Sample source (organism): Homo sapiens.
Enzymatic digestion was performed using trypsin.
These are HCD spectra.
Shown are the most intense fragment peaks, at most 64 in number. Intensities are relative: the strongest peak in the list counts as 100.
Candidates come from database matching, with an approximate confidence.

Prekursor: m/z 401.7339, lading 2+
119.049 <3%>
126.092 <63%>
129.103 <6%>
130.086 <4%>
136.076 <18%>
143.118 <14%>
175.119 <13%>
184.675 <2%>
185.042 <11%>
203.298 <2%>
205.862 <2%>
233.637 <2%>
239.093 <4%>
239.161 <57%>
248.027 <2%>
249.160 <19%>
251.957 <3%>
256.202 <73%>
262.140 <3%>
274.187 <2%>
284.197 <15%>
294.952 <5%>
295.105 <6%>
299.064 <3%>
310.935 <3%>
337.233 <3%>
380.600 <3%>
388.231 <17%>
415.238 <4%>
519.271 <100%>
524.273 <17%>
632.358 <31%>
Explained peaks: 175.119 (y1), 274.187 (y2), 388.231 (y3), 519.271 (y4), 632.358 (y5), 284.197 (b2), 415.238 (b3), 143.118 (a1), 256.202 (a2)
Matches: {"(+42.01)-KLMNVR": "highly likely"}
Elemental formula: C34H63N11O9S; Calculated mass: 801.4531 Da; Precursor error: +0.2 ppm; Matched intensity: 53%; Cleavages seen: 5 of 5; Source protein: DNA polymerase iota (POLI, Q9UNA4); Position in protein: 102-107; Species: Homo sapiens; Measured neutral mass: 801.453 Da; Order not shown by the fragments: none